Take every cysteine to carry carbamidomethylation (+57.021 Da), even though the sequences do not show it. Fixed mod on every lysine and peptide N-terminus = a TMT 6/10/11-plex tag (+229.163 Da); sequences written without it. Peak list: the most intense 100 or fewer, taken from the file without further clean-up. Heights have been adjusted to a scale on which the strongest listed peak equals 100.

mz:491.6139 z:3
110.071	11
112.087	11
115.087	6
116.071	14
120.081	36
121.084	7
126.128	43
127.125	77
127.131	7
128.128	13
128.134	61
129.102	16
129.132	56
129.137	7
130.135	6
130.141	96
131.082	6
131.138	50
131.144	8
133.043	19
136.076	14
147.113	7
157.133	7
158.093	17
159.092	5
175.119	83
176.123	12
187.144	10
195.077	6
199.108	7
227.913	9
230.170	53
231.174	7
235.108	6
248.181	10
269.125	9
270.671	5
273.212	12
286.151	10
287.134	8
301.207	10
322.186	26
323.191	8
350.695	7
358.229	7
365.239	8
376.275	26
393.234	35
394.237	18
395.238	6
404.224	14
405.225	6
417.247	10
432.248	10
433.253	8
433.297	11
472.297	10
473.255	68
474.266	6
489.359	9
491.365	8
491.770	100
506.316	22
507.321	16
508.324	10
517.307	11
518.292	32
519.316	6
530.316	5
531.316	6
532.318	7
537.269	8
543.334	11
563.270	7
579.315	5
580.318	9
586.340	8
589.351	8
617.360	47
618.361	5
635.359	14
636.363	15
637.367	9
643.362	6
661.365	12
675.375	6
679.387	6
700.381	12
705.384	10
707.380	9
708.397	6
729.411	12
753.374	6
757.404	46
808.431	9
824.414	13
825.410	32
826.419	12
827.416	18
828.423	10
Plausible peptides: {"AGN[Deamidated]LGGGVVTIER": "near certain"}
Calculated mass: 1471.8197 Da; Matched intensity: 52%; Bond coverage: 11 of 12; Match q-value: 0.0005; From protein: Large ribosomal subunit protein eL22 (RPL22, P35268); Location: 53-65; Taxon: Homo sapiens
Explained peaks: 130.141 (reporter), 175.119 (y1), 127.125 (reporter), 473.255 (b3), 128.134 (reporter), 129.132 (reporter), 230.170 (intact tag), 131.138 (reporter), 617.360 (y5), 757.404 (b7), 126.128 (reporter), 518.292 (y4), 158.093 (y1-NH3), 128.128 (reporter), 273.212 (a1), 176.123 (y1 M+1), 700.381 (b6), 729.411 (a7), 112.087 (imm(R-NH3)), 417.247 (y3), 301.207 (b1), 286.151 (y2-H2O), 586.340 (b4), 287.134 (y2-NH3), 131.144 (reporter), 127.131 (reporter), 129.137 (reporter), 231.174 (intact tag M+1), 358.229 (b2), 130.135 (reporter), 643.362 (b5), 618.361 (y5 M+1)

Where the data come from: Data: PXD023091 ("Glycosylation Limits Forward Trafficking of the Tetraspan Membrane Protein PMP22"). Sample species: Homo sapiens. Sample conditions: strain: HEK293; material: cell lysate; treatment: anti-myc co-immunoprecipitation (PMP22 bait); extract: anti-myc immunoprecipitate; method: TMT 6-plex, MudPIT LC-MS/MS. The sample was digested using trypsin. Peptide fragmentation: HCD.